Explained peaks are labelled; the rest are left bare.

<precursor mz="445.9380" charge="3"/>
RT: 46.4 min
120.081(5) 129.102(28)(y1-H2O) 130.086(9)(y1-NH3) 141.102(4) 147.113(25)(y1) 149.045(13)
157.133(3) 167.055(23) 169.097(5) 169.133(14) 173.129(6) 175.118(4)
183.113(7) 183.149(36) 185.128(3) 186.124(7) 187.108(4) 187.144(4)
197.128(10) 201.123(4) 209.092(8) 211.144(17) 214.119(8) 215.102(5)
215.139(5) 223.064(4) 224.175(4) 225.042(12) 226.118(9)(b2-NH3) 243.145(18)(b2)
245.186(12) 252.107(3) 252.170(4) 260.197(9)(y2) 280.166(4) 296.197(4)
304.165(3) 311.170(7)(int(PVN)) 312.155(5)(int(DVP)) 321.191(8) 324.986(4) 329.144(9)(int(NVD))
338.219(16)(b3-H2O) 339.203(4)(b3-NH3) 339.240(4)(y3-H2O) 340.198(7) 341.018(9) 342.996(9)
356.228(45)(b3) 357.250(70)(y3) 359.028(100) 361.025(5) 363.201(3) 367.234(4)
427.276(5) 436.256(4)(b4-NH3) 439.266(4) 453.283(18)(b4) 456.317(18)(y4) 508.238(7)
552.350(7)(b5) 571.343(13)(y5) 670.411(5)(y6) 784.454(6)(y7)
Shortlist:
* NKIPVNVDVPIK [almost certain]
Mods: none
Formula: C61H106N16O17
Calculated mass: 1334.7922 Da
Precursor error: -0.0 ppm
Bonds covered: 10 of 11
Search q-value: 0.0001
Source protein: Uncharacterized protein (AFUA_4G09310, Q4WPH8)
Protein positions: 171-182
Measured neutral mass: 1334.792 Da
Peptide ends: one end was not made by the enzyme
Order not fixed by the main ion series: N1-K2

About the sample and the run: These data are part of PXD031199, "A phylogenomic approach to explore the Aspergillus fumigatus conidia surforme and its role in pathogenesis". Conditions of this sample: material: conidial surface peptides (trypsin shaving); medium: potato dextrose agar. The protease used was trypsin. The measurements were made on Q Exactive HF.